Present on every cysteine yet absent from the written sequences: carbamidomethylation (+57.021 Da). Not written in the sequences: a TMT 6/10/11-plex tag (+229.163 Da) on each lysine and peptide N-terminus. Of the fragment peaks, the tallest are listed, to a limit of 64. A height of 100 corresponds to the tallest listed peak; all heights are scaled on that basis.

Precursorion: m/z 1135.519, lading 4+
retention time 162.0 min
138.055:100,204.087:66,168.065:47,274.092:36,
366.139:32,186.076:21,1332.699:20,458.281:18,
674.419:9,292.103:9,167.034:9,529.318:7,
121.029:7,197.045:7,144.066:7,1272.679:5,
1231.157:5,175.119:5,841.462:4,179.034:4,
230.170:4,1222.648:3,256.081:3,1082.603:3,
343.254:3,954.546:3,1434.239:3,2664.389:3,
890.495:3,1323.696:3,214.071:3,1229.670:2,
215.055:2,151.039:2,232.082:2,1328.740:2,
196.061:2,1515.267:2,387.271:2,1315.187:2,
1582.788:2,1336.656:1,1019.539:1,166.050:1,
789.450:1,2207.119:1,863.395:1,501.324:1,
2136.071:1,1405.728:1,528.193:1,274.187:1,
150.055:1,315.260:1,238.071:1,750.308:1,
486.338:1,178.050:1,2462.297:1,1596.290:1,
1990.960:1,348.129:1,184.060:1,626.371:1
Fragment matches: 175.119 [y1+ +R]; 274.187 [y2+ +V]; 387.271 [y3+ +L]; 486.338 [y4+ +V]; 674.419 [y6+ +ST]; 789.450 [y7+ +D]; 890.495 [y8+ +T]; 1019.539 [y9+ +E]; 343.254 [b1+ +L]; 458.281 [b2+ +D]; 529.318 [b3+ +A]; 626.371 [b4+ +P]; 841.462 [b6+ +TN]; 954.546 [b7+ +L]; 1082.603 [b8+ +Q]; 1229.670 [b9+ +F]; 1328.740 [b10+ +V]; 315.260 [a1+]; 501.324 [a3+]; 138.055 [ox HexNAc fragment]; 144.066 [ox HexNAc fragment]; 168.065 [ox HexNAc-2H2O]; 186.076 [ox HexNAc-H2O]; 204.087 [ox HexNAc]; 366.139 [ox HexHexNAc]; 528.193 [ox Hex2HexNAc]; 1231.157 [Y0++]; 1332.699 [Y1++]; 1405.728 [Y1+Fuc++]; 1434.239 [Y2++]; 1515.267 [Y3++]; 1596.290 [Y4++]; 2664.389 [Y1+]; 230.170 [tag ion]
Best hit: LDAPTNLQFVNETDSTVLVR, glycosylated (about 2077 Da of glycan, composition uncertain), taking the precursor as the M+1 isotope peak - probable, 90%
Observed mass: 4538.047 Da

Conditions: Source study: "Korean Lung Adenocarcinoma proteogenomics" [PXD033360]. Organism: Homo sapiens. The digest was prepared with trypsin. Fragment spectra were generated by HCD and measured on Q Exactive.